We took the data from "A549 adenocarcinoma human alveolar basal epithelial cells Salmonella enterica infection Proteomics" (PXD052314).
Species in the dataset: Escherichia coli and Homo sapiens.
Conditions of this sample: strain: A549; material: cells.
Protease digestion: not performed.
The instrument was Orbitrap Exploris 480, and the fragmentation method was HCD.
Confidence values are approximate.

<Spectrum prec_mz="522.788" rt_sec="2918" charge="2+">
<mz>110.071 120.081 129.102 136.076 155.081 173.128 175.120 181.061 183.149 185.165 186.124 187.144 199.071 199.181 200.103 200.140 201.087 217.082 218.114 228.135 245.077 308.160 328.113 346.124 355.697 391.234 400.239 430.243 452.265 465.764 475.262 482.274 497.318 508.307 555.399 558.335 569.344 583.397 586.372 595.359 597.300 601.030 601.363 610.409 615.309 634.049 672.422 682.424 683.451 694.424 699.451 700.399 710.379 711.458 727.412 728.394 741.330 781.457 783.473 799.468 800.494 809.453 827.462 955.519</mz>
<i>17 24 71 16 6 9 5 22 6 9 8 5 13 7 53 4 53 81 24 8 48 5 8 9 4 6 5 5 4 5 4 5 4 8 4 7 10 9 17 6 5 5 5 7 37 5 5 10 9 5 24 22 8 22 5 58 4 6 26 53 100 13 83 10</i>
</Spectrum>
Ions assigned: {"200.103": "y2-H2O", "200.140": "internal VQ-CO", "201.087": "y2-NH3", "217.082": "a2", "218.114": "y2", "228.135": "internal VQ", "245.077": "b2", "308.160": "b5^2", "328.113": "b3-H2O", "346.124": "b3", "355.697": "b6-H2O^2", "497.318": "internal RLVQ", "569.344": "y5-NH3", "586.372": "y5", "597.300": "b5-H2O", "615.309": "b5", "682.424": "y6-NH3", "699.451": "y6", "700.399": "a6", "710.379": "b6-H2O", "728.394": "b6", "783.473": "y7-NH3", "799.468": "a7", "800.494": "y7", "809.453": "b7-H2O", "827.462": "b7", "955.519": "b8"}
Interpretation: DETLRLVQA (prob. 99%)
Elemental formula: C44H77N13O16; Theoretical neutral mass: 1043.5611 Da; Neutral mass: 1043.561 Da; Order taken from the database: D1-E2